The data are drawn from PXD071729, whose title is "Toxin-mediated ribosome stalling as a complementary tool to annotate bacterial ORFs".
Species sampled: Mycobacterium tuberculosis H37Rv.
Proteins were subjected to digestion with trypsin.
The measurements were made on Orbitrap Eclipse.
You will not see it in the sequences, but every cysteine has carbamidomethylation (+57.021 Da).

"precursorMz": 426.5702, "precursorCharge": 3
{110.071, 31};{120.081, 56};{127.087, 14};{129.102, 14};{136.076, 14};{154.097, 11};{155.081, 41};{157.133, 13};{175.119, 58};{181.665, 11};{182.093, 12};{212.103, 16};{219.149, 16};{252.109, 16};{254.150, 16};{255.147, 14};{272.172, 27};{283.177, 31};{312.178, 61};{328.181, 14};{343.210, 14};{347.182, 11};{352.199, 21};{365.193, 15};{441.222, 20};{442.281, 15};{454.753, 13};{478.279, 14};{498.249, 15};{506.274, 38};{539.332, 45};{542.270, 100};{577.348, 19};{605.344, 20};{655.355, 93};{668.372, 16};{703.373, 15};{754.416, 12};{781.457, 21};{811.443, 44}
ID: QALGPGVITEHR
Estimated confidence: 99%
Mods: none
Monoisotopic mass: 1276.6888 Da
Bond coverage: 8 of 11
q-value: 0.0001
Protein match: Conserved protein (Rv0310c, O07237)
Residues: 71-82
Organism: Mycobacterium tuberculosis
Measured neutral mass: 1276.689 Da
Fragment annotation:
{110.071, 31} imm H;{120.081, 56} n/a;{127.087, 14} internal-GP-CO;{129.102, 14} n/a;{136.076, 14} n/a;{154.097, 11} n/a;{155.081, 41} internal-GP;{157.133, 13} n/a;{175.119, 58} y1;{181.665, 11} n/a;{182.093, 12} b2-H2O;{212.103, 16} internal-GPG;{219.149, 16} n/a;{252.109, 16} n/a;{254.150, 16} internal-PGV;{255.147, 14} n/a;{272.172, 27} n/a;{283.177, 31} n/a;{312.178, 61} y2;{328.181, 14} y5++;{343.210, 14} n/a;{347.182, 11} n/a;{352.199, 21} b4-H2O;{365.193, 15} n/a;{441.222, 20} y3;{442.281, 15} n/a;{454.753, 13} y8++;{478.279, 14} n/a;{498.249, 15} n/a;{506.274, 38} b6-H2O;{539.332, 45} n/a;{542.270, 100} y4;{577.348, 19} n/a;{605.344, 20} b7-H2O;{655.355, 93} y5;{668.372, 16} n/a;{703.373, 15} n/a;{754.416, 12} y6;{781.457, 21} n/a;{811.443, 44} y7
Probable second peptide in the scan: FVNHIEPVAPR (3+, m/z 426.90): y2 (272.172) | y3 (343.210) | y4 (442.281) | b4 (498.249) | y5 (539.332) | y6 (668.372) | y7 (781.457)